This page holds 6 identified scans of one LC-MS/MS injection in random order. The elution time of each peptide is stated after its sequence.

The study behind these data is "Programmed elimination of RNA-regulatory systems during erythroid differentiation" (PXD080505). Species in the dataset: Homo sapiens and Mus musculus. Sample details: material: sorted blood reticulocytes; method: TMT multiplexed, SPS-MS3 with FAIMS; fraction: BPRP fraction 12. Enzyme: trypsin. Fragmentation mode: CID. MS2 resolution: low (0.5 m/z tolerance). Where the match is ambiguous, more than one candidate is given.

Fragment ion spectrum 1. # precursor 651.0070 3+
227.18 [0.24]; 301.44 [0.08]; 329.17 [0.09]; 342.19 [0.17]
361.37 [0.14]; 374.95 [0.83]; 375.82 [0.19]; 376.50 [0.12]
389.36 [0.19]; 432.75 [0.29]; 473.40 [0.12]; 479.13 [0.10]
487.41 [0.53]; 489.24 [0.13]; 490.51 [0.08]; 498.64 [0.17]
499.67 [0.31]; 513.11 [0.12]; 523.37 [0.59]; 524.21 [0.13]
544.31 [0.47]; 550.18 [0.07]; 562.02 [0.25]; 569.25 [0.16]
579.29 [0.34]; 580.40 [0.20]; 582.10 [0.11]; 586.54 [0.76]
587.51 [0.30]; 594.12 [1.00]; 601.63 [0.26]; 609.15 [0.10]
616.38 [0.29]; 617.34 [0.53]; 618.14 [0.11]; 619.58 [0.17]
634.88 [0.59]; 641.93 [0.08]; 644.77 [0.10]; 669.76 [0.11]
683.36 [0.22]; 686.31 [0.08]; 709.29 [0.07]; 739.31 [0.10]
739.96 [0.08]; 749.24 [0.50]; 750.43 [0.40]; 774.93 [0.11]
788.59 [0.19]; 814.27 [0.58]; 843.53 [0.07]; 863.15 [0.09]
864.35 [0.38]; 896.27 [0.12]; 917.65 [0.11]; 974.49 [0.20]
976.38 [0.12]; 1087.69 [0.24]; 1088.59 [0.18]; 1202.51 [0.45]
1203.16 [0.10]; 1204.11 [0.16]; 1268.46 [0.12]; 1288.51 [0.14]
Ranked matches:
#1 [TMT6plex]-QEVPMC[Carbamidomethyl]IDPEFK[TMT6plex] (99%)
Assigned peaks:
227.18 [0.24] = n/a; 301.44 [0.08] = n/a; 329.17 [0.09] = n/a; 342.19 [0.17] = n/a
361.37 [0.14] = n/a; 374.95 [0.83] = n/a; 375.82 [0.19] = n/a; 376.50 [0.12] = y1
389.36 [0.19] = n/a; 432.75 [0.29] = y5++; 473.40 [0.12] = n/a; 479.13 [0.10] = n/a
487.41 [0.53] = b2; 489.24 [0.13] = y6++; 490.51 [0.08] = n/a; 498.64 [0.17] = n/a
499.67 [0.31] = n/a; 513.11 [0.12] = n/a; 523.37 [0.59] = y2; 524.21 [0.13] = y2 isotope
544.31 [0.47] = b7++; 550.18 [0.07] = n/a; 562.02 [0.25] = n/a; 569.25 [0.16] = y7++ or b3-NH3
579.29 [0.34] = n/a; 580.40 [0.20] = n/a; 582.10 [0.11] = n/a; 586.54 [0.76] = b3
587.51 [0.30] = b3 isotope; 594.12 [1.00] = n/a; 601.63 [0.26] = n/a; 609.15 [0.10] = n/a
616.38 [0.29] = n/a; 617.34 [0.53] = n/a; 618.14 [0.11] = n/a; 619.58 [0.17] = n/a
634.88 [0.59] = y8++; 641.93 [0.08] = n/a; 644.77 [0.10] = n/a; 669.76 [0.11] = n/a
683.36 [0.22] = b4 or y9++; 686.31 [0.08] = n/a; 709.29 [0.07] = n/a; 739.31 [0.10] = n/a
739.96 [0.08] = n/a; 749.24 [0.50] = y4; 750.43 [0.40] = n/a; 774.93 [0.11] = n/a
788.59 [0.19] = b11++ or y11-H2O++; 814.27 [0.58] = b5; 843.53 [0.07] = n/a; 863.15 [0.09] = n/a
864.35 [0.38] = y5; 896.27 [0.12] = n/a; 917.65 [0.11] = n/a; 974.49 [0.20] = b6
976.38 [0.12] = n/a; 1087.69 [0.24] = b7; 1088.59 [0.18] = b7 isotope; 1202.51 [0.45] = b8
1203.16 [0.10] = n/a; 1204.11 [0.16] = n/a; 1268.46 [0.12] = y8; 1288.51 [0.14] = n/a
Eluted at 65.2 min

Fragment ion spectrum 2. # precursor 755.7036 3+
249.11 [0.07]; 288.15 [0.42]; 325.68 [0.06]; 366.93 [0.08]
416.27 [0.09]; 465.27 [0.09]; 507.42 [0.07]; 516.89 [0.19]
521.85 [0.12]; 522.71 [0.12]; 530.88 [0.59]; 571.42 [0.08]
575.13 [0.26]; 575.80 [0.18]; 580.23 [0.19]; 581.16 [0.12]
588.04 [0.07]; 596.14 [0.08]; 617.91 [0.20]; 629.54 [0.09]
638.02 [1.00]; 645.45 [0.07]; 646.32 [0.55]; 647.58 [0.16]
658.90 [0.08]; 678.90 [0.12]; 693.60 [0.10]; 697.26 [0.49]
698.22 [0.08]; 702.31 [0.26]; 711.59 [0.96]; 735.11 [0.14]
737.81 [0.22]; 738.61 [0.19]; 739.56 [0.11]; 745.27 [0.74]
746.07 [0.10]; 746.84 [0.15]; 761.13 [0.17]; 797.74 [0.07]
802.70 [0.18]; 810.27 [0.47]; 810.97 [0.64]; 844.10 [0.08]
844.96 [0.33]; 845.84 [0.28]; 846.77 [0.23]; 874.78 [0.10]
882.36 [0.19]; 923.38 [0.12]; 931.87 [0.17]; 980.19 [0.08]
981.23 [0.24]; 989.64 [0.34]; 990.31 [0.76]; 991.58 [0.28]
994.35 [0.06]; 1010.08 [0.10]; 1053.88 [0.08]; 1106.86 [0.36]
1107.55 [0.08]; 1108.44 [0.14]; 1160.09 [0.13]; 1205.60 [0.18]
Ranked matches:
#1 [TMT6plex]-DDDSNFHVDFVVAATDLR (99%)
Assigned peaks:
249.11 [0.07] = n/a; 288.15 [0.42] = y2; 325.68 [0.06] = n/a; 366.93 [0.08] = n/a
416.27 [0.09] = n/a; 465.27 [0.09] = n/a; 507.42 [0.07] = n/a; 516.89 [0.19] = n/a
521.85 [0.12] = n/a; 522.71 [0.12] = n/a; 530.88 [0.59] = b7++; 571.42 [0.08] = n/a
575.13 [0.26] = b3 or y5; 575.80 [0.18] = n/a; 580.23 [0.19] = b8++; 581.16 [0.12] = n/a
588.04 [0.07] = n/a; 596.14 [0.08] = n/a; 617.91 [0.20] = n/a; 629.54 [0.09] = n/a
638.02 [1.00] = b9++; 645.45 [0.07] = n/a; 646.32 [0.55] = y6; 647.58 [0.16] = n/a
658.90 [0.08] = n/a; 678.90 [0.12] = n/a; 693.60 [0.10] = n/a; 697.26 [0.49] = n/a
698.22 [0.08] = n/a; 702.31 [0.26] = b10-H2O++; 711.59 [0.96] = b10++; 735.11 [0.14] = n/a
737.81 [0.22] = n/a; 738.61 [0.19] = n/a; 739.56 [0.11] = n/a; 745.27 [0.74] = y7 or y13++
746.07 [0.10] = n/a; 746.84 [0.15] = n/a; 761.13 [0.17] = b11++; 797.74 [0.07] = n/a
802.70 [0.18] = y14++; 810.27 [0.47] = b12++; 810.97 [0.64] = n/a; 844.10 [0.08] = n/a
844.96 [0.33] = n/a; 845.84 [0.28] = n/a; 846.77 [0.23] = n/a; 874.78 [0.10] = n/a
882.36 [0.19] = n/a; 923.38 [0.12] = b6; 931.87 [0.17] = b15++; 980.19 [0.08] = n/a
981.23 [0.24] = n/a; 989.64 [0.34] = b16++; 990.31 [0.76] = n/a; 991.58 [0.28] = y9
994.35 [0.06] = n/a; 1010.08 [0.10] = n/a; 1053.88 [0.08] = n/a; 1106.86 [0.36] = n/a
1107.55 [0.08] = n/a; 1108.44 [0.14] = n/a; 1160.09 [0.13] = n/a; 1205.60 [0.18] = y11
Eluted at 71.9 min

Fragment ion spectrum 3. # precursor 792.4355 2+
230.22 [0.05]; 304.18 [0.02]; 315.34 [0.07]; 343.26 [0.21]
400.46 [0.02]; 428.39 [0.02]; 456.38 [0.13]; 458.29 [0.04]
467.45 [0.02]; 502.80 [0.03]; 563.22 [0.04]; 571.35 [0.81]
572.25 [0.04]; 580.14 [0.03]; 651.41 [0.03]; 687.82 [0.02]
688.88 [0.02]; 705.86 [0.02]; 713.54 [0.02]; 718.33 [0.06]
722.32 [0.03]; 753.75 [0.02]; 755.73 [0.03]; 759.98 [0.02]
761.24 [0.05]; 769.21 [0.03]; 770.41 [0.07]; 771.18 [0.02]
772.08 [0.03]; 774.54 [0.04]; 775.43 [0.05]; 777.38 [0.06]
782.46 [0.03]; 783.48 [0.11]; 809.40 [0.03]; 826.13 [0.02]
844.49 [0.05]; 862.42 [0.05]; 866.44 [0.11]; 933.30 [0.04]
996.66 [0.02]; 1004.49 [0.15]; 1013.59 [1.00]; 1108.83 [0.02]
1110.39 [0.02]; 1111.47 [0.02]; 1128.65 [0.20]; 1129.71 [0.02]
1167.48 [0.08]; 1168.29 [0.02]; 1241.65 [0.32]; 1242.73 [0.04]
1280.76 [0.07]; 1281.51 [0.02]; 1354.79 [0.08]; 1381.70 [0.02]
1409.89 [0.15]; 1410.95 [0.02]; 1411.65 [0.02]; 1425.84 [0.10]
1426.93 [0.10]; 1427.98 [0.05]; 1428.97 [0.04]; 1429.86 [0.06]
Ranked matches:
#1 [TMT6plex]-LIDFGSAAYLER (99%)
Assigned peaks:
230.22 [0.05] = n/a; 304.18 [0.02] = y2; 315.34 [0.07] = a1; 343.26 [0.21] = b1
400.46 [0.02] = n/a; 428.39 [0.02] = a2; 456.38 [0.13] = b2; 458.29 [0.04] = n/a
467.45 [0.02] = n/a; 502.80 [0.03] = n/a; 563.22 [0.04] = y4-NH3; 571.35 [0.81] = b3
572.25 [0.04] = b3 isotope; 580.14 [0.03] = y4; 651.41 [0.03] = y5; 687.82 [0.02] = n/a
688.88 [0.02] = n/a; 705.86 [0.02] = n/a; 713.54 [0.02] = n/a; 718.33 [0.06] = b4
722.32 [0.03] = y6; 753.75 [0.02] = n/a; 755.73 [0.03] = n/a; 759.98 [0.02] = n/a
761.24 [0.05] = n/a; 769.21 [0.03] = n/a; 770.41 [0.07] = n/a; 771.18 [0.02] = n/a
772.08 [0.03] = n/a; 774.54 [0.04] = n/a; 775.43 [0.05] = b5; 777.38 [0.06] = n/a
782.46 [0.03] = n/a; 783.48 [0.11] = p-H2O++; 809.40 [0.03] = y7; 826.13 [0.02] = n/a
844.49 [0.05] = b6-H2O; 862.42 [0.05] = b6; 866.44 [0.11] = y8; 933.30 [0.04] = n/a
996.66 [0.02] = n/a; 1004.49 [0.15] = b8; 1013.59 [1.00] = y9; 1108.83 [0.02] = n/a
1110.39 [0.02] = n/a; 1111.47 [0.02] = n/a; 1128.65 [0.20] = y10; 1129.71 [0.02] = y10 isotope
1167.48 [0.08] = b9; 1168.29 [0.02] = b9 isotope; 1241.65 [0.32] = y11; 1242.73 [0.04] = y11 isotope
1280.76 [0.07] = b10; 1281.51 [0.02] = n/a; 1354.79 [0.08] = n/a; 1381.70 [0.02] = n/a
1409.89 [0.15] = b11; 1410.95 [0.02] = b11 isotope; 1411.65 [0.02] = n/a; 1425.84 [0.10] = n/a
1426.93 [0.10] = n/a; 1427.98 [0.05] = n/a; 1428.97 [0.04] = n/a; 1429.86 [0.06] = n/a
Eluted at 77.5 min

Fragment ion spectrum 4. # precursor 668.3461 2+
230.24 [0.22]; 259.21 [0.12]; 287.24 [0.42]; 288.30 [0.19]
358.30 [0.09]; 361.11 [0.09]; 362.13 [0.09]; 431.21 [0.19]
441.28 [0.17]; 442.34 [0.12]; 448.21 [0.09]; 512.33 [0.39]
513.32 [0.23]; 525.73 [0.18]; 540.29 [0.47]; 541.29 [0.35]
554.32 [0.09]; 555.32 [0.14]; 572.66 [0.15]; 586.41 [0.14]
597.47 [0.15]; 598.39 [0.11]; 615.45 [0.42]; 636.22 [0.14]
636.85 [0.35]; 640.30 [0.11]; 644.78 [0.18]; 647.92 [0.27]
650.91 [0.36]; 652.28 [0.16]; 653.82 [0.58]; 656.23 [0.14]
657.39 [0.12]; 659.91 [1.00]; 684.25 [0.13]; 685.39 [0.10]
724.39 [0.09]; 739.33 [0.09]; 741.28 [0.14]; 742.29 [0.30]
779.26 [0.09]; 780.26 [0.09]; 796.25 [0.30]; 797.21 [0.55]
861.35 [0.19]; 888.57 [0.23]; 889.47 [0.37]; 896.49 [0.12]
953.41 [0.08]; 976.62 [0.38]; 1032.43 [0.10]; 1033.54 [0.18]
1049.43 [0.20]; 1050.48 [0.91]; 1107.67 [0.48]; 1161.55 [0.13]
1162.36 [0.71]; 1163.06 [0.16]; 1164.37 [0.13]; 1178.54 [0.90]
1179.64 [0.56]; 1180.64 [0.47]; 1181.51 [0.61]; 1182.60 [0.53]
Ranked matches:
#1 [TMT6plex]-GPGVGSGFSGER (99%)
Assigned peaks:
230.24 [0.22] = n/a; 259.21 [0.12] = a1; 287.24 [0.42] = b1; 288.30 [0.19] = n/a
358.30 [0.09] = n/a; 361.11 [0.09] = y3; 362.13 [0.09] = n/a; 431.21 [0.19] = y4-NH3
441.28 [0.17] = b3; 442.34 [0.12] = n/a; 448.21 [0.09] = y4; 512.33 [0.39] = a4
513.32 [0.23] = n/a; 525.73 [0.18] = n/a; 540.29 [0.47] = b4; 541.29 [0.35] = n/a
554.32 [0.09] = n/a; 555.32 [0.14] = n/a; 572.66 [0.15] = n/a; 586.41 [0.14] = n/a
597.47 [0.15] = b5; 598.39 [0.11] = n/a; 615.45 [0.42] = n/a; 636.22 [0.14] = n/a
636.85 [0.35] = n/a; 640.30 [0.11] = n/a; 644.78 [0.18] = n/a; 647.92 [0.27] = n/a
650.91 [0.36] = n/a; 652.28 [0.16] = y6; 653.82 [0.58] = n/a; 656.23 [0.14] = n/a
657.39 [0.12] = n/a; 659.91 [1.00] = n/a; 684.25 [0.13] = b6; 685.39 [0.10] = n/a
724.39 [0.09] = n/a; 739.33 [0.09] = y7; 741.28 [0.14] = b7; 742.29 [0.30] = n/a
779.26 [0.09] = y8-NH3; 780.26 [0.09] = n/a; 796.25 [0.30] = y8; 797.21 [0.55] = n/a
861.35 [0.19] = n/a; 888.57 [0.23] = b8; 889.47 [0.37] = n/a; 896.49 [0.12] = n/a
953.41 [0.08] = n/a; 976.62 [0.38] = n/a; 1032.43 [0.10] = b10 or y11-NH3; 1033.54 [0.18] = n/a
1049.43 [0.20] = y11; 1050.48 [0.91] = n/a; 1107.67 [0.48] = n/a; 1161.55 [0.13] = b11
1162.36 [0.71] = n/a; 1163.06 [0.16] = n/a; 1164.37 [0.13] = n/a; 1178.54 [0.90] = n/a
1179.64 [0.56] = n/a; 1180.64 [0.47] = n/a; 1181.51 [0.61] = n/a; 1182.60 [0.53] = n/a
Eluted at 14.9 min

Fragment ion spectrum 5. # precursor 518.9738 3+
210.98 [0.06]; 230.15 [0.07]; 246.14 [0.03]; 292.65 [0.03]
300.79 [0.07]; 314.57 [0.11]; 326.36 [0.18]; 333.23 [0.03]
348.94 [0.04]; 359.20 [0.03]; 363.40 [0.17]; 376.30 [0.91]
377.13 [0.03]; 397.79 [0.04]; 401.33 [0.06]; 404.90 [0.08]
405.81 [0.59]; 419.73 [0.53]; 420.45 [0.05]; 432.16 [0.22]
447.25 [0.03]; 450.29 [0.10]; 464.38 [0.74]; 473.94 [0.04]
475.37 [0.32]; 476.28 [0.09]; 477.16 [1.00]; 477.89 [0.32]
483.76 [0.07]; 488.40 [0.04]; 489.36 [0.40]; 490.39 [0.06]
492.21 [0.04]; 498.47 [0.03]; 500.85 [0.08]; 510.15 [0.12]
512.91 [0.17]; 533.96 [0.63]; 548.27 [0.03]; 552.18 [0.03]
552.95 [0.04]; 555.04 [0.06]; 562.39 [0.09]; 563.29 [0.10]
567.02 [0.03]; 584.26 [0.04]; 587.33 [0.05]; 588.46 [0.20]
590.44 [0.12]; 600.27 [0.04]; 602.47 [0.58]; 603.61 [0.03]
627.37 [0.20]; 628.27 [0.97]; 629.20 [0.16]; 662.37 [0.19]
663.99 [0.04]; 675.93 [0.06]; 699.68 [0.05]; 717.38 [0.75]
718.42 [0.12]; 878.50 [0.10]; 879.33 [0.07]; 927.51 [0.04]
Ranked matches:
#1 [TMT6plex]-M[Oxidation]NHPDLLIK[TMT6plex] (85%)
#2 [TMT6plex]-M[Oxidation]NHPLDLIK[TMT6plex] (10%)
Assigned peaks (top candidate):
210.98 [0.06] = n/a; 230.15 [0.07] = n/a; 246.14 [0.03] = n/a; 292.65 [0.03] = n/a
300.79 [0.07] = n/a; 314.57 [0.11] = b3++; 326.36 [0.18] = n/a; 333.23 [0.03] = n/a
348.94 [0.04] = n/a; 359.20 [0.03] = n/a; 363.40 [0.17] = b4++; 376.30 [0.91] = y1
377.13 [0.03] = n/a; 397.79 [0.04] = n/a; 401.33 [0.06] = n/a; 404.90 [0.08] = n/a
405.81 [0.59] = n/a; 419.73 [0.53] = n/a; 420.45 [0.05] = n/a; 432.16 [0.22] = n/a
447.25 [0.03] = n/a; 450.29 [0.10] = n/a; 464.38 [0.74] = y6++; 473.94 [0.04] = n/a
475.37 [0.32] = n/a; 476.28 [0.09] = n/a; 477.16 [1.00] = b6++; 477.89 [0.32] = n/a
483.76 [0.07] = n/a; 488.40 [0.04] = n/a; 489.36 [0.40] = y2; 490.39 [0.06] = y2 isotope
492.21 [0.04] = n/a; 498.47 [0.03] = n/a; 500.85 [0.08] = n/a; 510.15 [0.12] = n/a
512.91 [0.17] = n/a; 533.96 [0.63] = b7++; 548.27 [0.03] = n/a; 552.18 [0.03] = n/a
552.95 [0.04] = n/a; 555.04 [0.06] = n/a; 562.39 [0.09] = n/a; 563.29 [0.10] = n/a
567.02 [0.03] = n/a; 584.26 [0.04] = n/a; 587.33 [0.05] = n/a; 588.46 [0.20] = n/a
590.44 [0.12] = n/a; 600.27 [0.04] = a3; 602.47 [0.58] = y3; 603.61 [0.03] = y3 isotope
627.37 [0.20] = n/a; 628.27 [0.97] = b3; 629.20 [0.16] = b3 isotope; 662.37 [0.19] = n/a
663.99 [0.04] = n/a; 675.93 [0.06] = n/a; 699.68 [0.05] = n/a; 717.38 [0.75] = n/a
718.42 [0.12] = n/a; 878.50 [0.10] = n/a; 879.33 [0.07] = n/a; 927.51 [0.04] = y6
Eluted at 50.4 min

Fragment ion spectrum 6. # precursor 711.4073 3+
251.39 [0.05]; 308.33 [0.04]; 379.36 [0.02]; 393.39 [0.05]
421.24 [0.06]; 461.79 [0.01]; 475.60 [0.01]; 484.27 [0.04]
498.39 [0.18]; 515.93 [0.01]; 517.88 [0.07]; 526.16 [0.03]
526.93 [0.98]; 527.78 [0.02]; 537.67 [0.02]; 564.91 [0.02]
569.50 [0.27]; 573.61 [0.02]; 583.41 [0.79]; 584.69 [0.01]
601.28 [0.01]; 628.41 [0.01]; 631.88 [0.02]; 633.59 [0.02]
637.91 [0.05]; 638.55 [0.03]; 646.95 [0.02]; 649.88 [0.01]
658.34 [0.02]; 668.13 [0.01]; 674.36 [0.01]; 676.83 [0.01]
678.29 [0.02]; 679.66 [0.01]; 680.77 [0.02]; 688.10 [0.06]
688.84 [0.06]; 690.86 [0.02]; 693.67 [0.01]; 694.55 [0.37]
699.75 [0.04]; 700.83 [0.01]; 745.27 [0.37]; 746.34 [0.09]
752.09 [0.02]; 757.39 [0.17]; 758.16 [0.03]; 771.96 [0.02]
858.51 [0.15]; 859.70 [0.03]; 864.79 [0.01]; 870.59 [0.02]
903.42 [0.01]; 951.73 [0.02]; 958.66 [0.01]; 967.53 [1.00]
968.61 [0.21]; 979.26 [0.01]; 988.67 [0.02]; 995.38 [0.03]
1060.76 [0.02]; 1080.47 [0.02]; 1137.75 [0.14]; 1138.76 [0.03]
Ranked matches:
#1 [TMT6plex]-EGTLDLHGLPIPVVWTR (99%)
Assigned peaks:
251.39 [0.05] = n/a; 308.33 [0.04] = n/a; 379.36 [0.02] = n/a; 393.39 [0.05] = n/a
421.24 [0.06] = n/a; 461.79 [0.01] = n/a; 475.60 [0.01] = n/a; 484.27 [0.04] = y8++
498.39 [0.18] = b7++; 515.93 [0.01] = n/a; 517.88 [0.07] = b8-H2O++; 526.16 [0.03] = n/a
526.93 [0.98] = b8++; 527.78 [0.02] = n/a; 537.67 [0.02] = n/a; 564.91 [0.02] = n/a
569.50 [0.27] = y10++; 573.61 [0.02] = n/a; 583.41 [0.79] = b9++; 584.69 [0.01] = n/a
601.28 [0.01] = n/a; 628.41 [0.01] = n/a; 631.88 [0.02] = b10++; 633.59 [0.02] = n/a
637.91 [0.05] = y11++; 638.55 [0.03] = n/a; 646.95 [0.02] = n/a; 649.88 [0.01] = n/a
658.34 [0.02] = n/a; 668.13 [0.01] = n/a; 674.36 [0.01] = n/a; 676.83 [0.01] = n/a
678.29 [0.02] = n/a; 679.66 [0.01] = n/a; 680.77 [0.02] = n/a; 688.10 [0.06] = n/a
688.84 [0.06] = n/a; 690.86 [0.02] = n/a; 693.67 [0.01] = n/a; 694.55 [0.37] = y12++
699.75 [0.04] = n/a; 700.83 [0.01] = n/a; 745.27 [0.37] = b5; 746.34 [0.09] = b5 isotope
752.09 [0.02] = n/a; 757.39 [0.17] = y6; 758.16 [0.03] = n/a; 771.96 [0.02] = n/a
858.51 [0.15] = b6; 859.70 [0.03] = b6 isotope; 864.79 [0.01] = n/a; 870.59 [0.02] = n/a
903.42 [0.01] = n/a; 951.73 [0.02] = n/a; 958.66 [0.01] = n/a; 967.53 [1.00] = y8
968.61 [0.21] = y8 isotope; 979.26 [0.01] = n/a; 988.67 [0.02] = n/a; 995.38 [0.03] = b7
1060.76 [0.02] = n/a; 1080.47 [0.02] = y9; 1137.75 [0.14] = y10; 1138.76 [0.03] = y10 isotope
Eluted at 82.1 min